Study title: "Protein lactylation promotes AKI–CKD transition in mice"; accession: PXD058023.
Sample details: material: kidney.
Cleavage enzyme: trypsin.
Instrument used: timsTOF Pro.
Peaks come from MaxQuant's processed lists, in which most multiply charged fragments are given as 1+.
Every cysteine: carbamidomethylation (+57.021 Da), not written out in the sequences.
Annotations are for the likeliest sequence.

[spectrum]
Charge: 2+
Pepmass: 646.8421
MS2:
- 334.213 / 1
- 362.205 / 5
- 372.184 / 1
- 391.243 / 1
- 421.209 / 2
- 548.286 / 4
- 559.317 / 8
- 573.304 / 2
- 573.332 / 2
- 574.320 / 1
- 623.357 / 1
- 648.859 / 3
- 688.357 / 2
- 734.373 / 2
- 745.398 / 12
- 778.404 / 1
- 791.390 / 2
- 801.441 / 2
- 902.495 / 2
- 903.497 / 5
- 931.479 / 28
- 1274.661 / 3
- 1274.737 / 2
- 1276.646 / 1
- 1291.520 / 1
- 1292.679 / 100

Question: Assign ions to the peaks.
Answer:
559.32,y5
745.40,y6 +W
931.48,y7 +W
573.30,y8++ +K[+86.0368]
362.21,b2 +FK[+86.0368]
548.29,b3 +W
734.37,b4 +W
791.39,b5 +G
372.18,y3-NH3
334.21,a2
1292.68,p

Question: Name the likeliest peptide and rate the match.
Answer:
* FK[+86.0368]WWGLQNK [probable]

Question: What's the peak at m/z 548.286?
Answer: The signal at m/z 548.286 is annotated b3: the first 3 residues (FKW), charge 1+.

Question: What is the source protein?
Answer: Phosphatidylinositol transfer protein alpha isoform (Pitpna, P53810), residues 201 to 209.